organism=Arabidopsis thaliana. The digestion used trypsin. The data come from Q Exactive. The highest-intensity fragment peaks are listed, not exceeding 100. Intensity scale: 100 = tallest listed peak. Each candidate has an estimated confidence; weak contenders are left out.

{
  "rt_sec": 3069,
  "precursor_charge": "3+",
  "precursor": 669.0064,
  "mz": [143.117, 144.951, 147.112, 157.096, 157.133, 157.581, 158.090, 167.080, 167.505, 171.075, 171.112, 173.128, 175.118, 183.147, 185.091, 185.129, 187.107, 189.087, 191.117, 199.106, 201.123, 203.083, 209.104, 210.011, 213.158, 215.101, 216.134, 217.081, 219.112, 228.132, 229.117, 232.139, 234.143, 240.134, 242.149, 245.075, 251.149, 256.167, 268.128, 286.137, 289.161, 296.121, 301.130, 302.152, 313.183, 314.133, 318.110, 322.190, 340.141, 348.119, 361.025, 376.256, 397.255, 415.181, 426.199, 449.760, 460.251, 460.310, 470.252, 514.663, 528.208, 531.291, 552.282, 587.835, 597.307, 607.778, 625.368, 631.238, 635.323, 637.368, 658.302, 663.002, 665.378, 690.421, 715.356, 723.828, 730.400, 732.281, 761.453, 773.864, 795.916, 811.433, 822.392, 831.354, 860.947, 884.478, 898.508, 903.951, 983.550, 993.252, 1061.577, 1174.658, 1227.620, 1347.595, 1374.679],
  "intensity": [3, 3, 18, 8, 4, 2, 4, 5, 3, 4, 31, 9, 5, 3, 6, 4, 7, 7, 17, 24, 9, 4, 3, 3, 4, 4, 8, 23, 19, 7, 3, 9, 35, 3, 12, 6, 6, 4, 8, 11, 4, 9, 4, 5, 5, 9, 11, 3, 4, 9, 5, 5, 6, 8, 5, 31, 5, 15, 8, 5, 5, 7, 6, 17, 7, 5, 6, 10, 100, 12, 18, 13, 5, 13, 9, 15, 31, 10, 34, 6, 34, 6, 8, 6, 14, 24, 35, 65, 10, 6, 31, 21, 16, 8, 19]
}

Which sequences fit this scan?
TPSEMADVLYHAMVLLSK
Match probability: 0.99

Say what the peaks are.
m/z 147.112: y1
m/z 157.096: internal PS-CO
m/z 167.080: internal PS-H2O
m/z 171.112: a2
m/z 173.128: internal LS-CO
m/z 185.091: internal PS
m/z 187.107: internal DV-CO
m/z 189.087: internal SE-CO
m/z 199.106: b2
m/z 201.123: internal LS
m/z 203.083: internal MA
m/z 209.104: internal HA
m/z 213.158: internal VL
m/z 215.101: internal DV
m/z 216.134: y2-H2O
m/z 217.081: internal SE
m/z 234.143: y2
m/z 268.128: b3-H2O
m/z 286.137: b3
m/z 296.121: internal PSE-H2O
m/z 301.130: internal YH
m/z 302.152: internal AMV
m/z 314.133: internal PSE
m/z 318.110: internal MAD
m/z 340.141: internal HAM
m/z 348.119: internal SEM
m/z 415.181: b4
m/z 449.760: y8^2
m/z 460.310: y4
m/z 528.208: b5-H2O
m/z 531.291: y9^2
m/z 587.835: y10^2
m/z 631.238: internal PSEMAD
m/z 635.323: y17^3
m/z 637.368: y11^2
m/z 658.302: b12^2
m/z 663.002: parent-H2O^3
m/z 690.421: y6
m/z 723.828: b13^2
m/z 730.400: y13^2
m/z 732.281: b7
m/z 761.453: y7
m/z 795.916: y14^2
m/z 831.354: b8
m/z 898.508: y8
m/z 903.951: y16^2
m/z 1061.577: y9
m/z 1174.658: y10